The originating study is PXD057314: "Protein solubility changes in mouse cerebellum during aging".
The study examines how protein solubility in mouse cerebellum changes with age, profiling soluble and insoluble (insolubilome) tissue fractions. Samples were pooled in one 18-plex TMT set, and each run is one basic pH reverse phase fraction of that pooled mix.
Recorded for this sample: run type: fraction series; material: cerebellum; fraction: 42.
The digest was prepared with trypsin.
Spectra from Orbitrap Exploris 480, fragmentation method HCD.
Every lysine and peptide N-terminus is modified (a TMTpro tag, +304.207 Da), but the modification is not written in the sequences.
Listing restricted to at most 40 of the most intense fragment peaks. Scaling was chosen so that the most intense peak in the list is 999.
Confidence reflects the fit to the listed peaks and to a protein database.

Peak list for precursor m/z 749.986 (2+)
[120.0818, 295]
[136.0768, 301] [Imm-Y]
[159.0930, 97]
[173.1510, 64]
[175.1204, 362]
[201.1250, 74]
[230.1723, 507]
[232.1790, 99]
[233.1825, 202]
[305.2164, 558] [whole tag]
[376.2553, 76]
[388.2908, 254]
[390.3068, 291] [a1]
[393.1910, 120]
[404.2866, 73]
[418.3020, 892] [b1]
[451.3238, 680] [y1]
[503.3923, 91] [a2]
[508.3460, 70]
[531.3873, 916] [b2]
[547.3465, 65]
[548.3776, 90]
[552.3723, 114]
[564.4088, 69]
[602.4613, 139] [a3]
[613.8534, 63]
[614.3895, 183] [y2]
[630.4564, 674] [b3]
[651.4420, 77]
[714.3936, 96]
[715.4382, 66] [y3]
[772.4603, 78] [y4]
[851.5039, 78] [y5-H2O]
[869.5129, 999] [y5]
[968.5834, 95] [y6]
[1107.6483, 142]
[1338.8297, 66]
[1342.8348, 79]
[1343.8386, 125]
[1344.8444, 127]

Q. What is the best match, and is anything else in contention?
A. LLVPGTYK, 0.99